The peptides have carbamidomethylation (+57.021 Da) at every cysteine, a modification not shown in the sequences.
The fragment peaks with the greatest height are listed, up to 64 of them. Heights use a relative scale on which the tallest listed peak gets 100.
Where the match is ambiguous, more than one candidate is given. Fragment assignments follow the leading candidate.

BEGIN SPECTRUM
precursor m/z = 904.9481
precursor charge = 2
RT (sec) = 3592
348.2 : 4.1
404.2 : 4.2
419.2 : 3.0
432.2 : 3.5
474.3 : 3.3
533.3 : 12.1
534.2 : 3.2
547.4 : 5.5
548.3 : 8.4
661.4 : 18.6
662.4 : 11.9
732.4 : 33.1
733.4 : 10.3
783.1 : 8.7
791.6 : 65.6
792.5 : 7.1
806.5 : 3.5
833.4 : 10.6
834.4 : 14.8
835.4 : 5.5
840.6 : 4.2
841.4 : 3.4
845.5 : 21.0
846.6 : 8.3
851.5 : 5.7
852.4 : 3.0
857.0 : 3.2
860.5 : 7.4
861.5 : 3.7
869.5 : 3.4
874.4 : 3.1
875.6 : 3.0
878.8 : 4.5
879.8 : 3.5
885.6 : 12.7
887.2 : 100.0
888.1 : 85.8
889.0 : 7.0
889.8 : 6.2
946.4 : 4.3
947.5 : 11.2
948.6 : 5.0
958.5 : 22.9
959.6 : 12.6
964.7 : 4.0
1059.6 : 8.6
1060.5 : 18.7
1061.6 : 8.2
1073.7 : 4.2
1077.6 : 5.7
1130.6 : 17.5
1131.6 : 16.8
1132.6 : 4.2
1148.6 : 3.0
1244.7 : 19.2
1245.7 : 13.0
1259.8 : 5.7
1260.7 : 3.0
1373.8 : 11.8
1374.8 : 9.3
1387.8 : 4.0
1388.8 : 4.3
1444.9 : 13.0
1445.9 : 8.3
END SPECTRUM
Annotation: 404.2: y3, 533.3: y4, 732.4: y6, 845.5: y7, 958.5: y8, 1073.7: y9, 1130.6: y10, 1244.7: y11, 1373.8: y12, 1444.9: y13, 791.6: y14(2+), 851.5: b8, 1077.6: b10, 1148.6: b11, 348.2: b3-NH3, 419.2: b4-NH3, 547.4: b5-H2O, 548.3: b5-NH3, 833.4: b8-H2O, 834.4: b8-NH3, 946.4: b9-H2O, 947.5: b9-NH3, 1059.6: b10-H2O, 1060.5: b10-NH3, 1387.8: b13-H2O, 1388.8: b13-NH3, 661.4: y5 or b6-H2O, 534.2: y4 13C, 733.4: y6 13C, 835.4: b8-NH3 13C, 846.6: y7 13C, 852.4: b8 13C, 948.6: b9-NH3 13C, 959.6: y8 13C, 1061.6: b10-NH3 13C, 1245.7: y11 13C, 1374.8: y12 13C, 1445.9: y13 13C
Rank 1: QVHAENGDIIAQEQTR [high, 99%]
PTMs: none; Chemical formula: C74H121N25O28; Calculated mass: 1807.8813 Da; Explained intensity: 58%; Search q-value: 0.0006; Neutral mass: 1807.882 Da; Peptide ends: one end was not made by the enzyme

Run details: The sample was taken from Homo sapiens. Experimental condition: material: carotid atherosclerotic plaque tissue; clinical group: carotid atherosclerosis; method: SDS-PAGE in-gel tryptic digest, label-free LC-MS/MS; fraction: gel band 9. Digestion protease: trypsin. How were the ions fragmented? By CID. Fragment m/z values are accurate only to about 0.5.